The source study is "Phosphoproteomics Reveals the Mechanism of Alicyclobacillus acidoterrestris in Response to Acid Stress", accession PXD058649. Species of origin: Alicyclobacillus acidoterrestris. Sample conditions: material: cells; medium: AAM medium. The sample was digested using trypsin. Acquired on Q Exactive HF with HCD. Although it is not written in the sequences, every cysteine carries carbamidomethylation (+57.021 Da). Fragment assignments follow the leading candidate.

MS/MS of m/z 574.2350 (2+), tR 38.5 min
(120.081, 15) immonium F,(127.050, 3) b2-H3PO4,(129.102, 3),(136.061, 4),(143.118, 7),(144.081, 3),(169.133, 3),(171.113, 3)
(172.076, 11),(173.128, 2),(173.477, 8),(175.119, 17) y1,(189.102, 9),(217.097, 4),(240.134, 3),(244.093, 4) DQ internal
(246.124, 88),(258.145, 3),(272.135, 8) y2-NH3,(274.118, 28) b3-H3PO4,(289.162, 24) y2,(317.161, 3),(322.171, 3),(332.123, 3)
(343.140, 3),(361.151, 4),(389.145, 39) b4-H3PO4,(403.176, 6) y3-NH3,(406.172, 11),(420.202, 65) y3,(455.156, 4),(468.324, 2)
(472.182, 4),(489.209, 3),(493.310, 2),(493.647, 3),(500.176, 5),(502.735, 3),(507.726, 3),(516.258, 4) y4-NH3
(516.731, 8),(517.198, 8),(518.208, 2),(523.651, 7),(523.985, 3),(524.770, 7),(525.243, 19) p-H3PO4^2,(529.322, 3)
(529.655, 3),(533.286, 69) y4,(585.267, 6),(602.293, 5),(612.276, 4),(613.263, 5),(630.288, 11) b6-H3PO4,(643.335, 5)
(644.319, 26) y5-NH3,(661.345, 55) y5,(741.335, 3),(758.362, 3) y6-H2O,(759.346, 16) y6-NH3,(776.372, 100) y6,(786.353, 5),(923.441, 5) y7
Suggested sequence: GS[Phospho]FDQLMNR - 99%
Modified residues: phosphorylation on S2
Elemental formula: C44H71N14O18PS
Monoisotopic mass: 1146.4529 Da
Protein: S1 domain-containing RNA-binding protein (K1I37_01405, T0CKY8)
Protein positions: 124-132
Observed mass: 1146.455 Da
Order not shown by the fragments: G1-S2